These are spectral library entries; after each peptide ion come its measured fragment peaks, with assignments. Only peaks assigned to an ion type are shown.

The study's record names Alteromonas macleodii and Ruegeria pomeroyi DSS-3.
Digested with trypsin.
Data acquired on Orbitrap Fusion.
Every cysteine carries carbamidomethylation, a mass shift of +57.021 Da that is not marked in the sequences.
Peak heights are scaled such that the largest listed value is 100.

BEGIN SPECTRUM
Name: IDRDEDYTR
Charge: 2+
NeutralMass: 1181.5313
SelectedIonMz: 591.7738
idx & M/Z & int [%] & annotation \\
1 & 158.093 & 19 & y1-NH3 \\
2 & 175.120 & 57 & y1 \\
3 & 229.119 & 5 & b2 \\
4 & 259.139 & 10 & y2-NH3 \\
5 & 276.167 & 7 & y2 \\
6 & 439.231 & 100 & y3 \\
7 & 477.720 & 87 & y7^2+ \\
8 & 500.247 & 17 & b4 \\
9 & 554.261 & 18 & y4 \\
10 & 583.268 & 9 & parent-NH3^2+ \\
11 & 601.296 & 6 & a5 \\
12 & 629.291 & 9 & b5 \\
13 & 683.300 & 20 & y5 \\
14 & 744.317 & 89 & b6 \\
15 & 798.325 & 19 & y6 \\
16 & 907.384 & 19 & b7 \\
17 & 1008.427 & 11 & b8 \\
18 & 1052.431 & 25 & y8-NH3 \\
END SPECTRUM
Estimated probability: 99%

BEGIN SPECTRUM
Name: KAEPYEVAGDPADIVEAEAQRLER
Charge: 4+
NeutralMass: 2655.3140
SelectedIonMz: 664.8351
idx & M/Z & int [%] & annotation \\
1 & 175.119 & 31 & y1 \\
2 & 183.113 & 11 & b2-NH3 \\
3 & 284.124 & 20 & internal-DPA \\
4 & 300.155 & 14 & internal-EVA \\
5 & 311.171 & 12 & b3-H2O \\
6 & 329.182 & 15 & b3 \\
7 & 390.165 & 13 & internal-EPY \\
8 & 399.225 & 8 & internal-ADIV \\
9 & 486.764 & 10 & y8^2+ \\
10 & 532.949 & 15 & y14^3+ \\
11 & 551.286 & 10 & y9^2+ \\
12 & 589.298 & 11 & b5 \\
13 & 600.820 & 21 & y10^2+ \\
14 & 657.362 & 26 & y11^2+ \\
15 & 714.875 & 31 & y12^2+ \\
16 & 718.340 & 45 & b6 \\
17 & 750.394 & 24 & y13^2+ \\
18 & 798.920 & 100 & y14^2+ \\
19 & 817.401 & 34 & b7 \\
20 & 884.944 & 30 & y16^2+ \\
21 & 920.461 & 20 & y17^2+ \\
22 & 1060.497 & 18 & b10 \\
END SPECTRUM
Estimated probability: 99%